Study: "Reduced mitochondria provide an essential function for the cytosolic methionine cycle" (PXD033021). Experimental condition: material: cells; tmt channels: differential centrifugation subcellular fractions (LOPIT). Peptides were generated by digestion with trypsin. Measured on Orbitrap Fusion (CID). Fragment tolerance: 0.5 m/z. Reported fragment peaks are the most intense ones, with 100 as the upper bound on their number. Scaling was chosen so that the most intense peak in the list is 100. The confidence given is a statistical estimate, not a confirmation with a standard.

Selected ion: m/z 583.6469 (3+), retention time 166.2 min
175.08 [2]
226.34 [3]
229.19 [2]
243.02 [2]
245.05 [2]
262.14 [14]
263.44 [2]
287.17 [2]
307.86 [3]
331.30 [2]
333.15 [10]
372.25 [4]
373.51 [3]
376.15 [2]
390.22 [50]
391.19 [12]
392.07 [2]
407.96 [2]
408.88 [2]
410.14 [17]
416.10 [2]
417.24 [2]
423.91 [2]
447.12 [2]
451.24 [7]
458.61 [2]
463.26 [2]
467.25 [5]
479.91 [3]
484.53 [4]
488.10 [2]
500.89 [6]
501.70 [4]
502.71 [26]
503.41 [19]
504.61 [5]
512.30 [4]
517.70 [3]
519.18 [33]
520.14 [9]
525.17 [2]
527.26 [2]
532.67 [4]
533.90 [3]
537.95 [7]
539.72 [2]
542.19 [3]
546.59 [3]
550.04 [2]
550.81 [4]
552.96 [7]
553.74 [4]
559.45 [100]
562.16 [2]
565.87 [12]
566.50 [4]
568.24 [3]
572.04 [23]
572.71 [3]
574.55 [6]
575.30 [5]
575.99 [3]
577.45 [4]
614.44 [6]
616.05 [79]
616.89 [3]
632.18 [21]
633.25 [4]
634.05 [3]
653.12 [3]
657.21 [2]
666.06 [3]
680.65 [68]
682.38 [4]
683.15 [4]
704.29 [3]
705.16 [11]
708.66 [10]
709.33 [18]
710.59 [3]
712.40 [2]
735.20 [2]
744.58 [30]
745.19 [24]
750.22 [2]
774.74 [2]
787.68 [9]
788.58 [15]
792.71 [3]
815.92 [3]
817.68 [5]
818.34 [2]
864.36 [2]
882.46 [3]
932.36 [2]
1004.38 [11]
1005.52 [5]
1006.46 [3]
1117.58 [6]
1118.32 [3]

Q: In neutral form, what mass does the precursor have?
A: First m/z − 1.00728, then × 3: 1747.919 Da.

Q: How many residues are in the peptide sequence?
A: Its length is 15 residues.

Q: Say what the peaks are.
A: 262.14 -> y2 +SR; 333.15 -> y3 +A; 390.22 -> y4 +G; 519.18 -> y5 +E; 632.18 -> y6 +L; 745.19 -> y7 +L; 408.88 -> y8++ +A; 287.17 -> b1 +[+229.1629]-G; 705.16 -> b5; 1004.38 -> b8 +LDA; 502.71 -> b8++; 1117.58 -> b9 +L; 559.45 -> b9++; 616.05 -> b10++ +L; 680.65 -> b11++ +E; 709.33 -> b12++ +G; 744.58 -> b13++ +A; 787.68 -> b14++ +S; 391.19 -> y4 isotope; 520.14 -> y5 isotope; 633.25 -> y6 isotope; 1005.52 -> b8 isotope

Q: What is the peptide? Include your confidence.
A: [+229.1629]-GMVGMLDALLEGASR - 0.99

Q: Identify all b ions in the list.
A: b1, b5, b8, b9, b10, b11, b12, b13 and b14.

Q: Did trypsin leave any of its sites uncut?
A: Missed cleavages: none.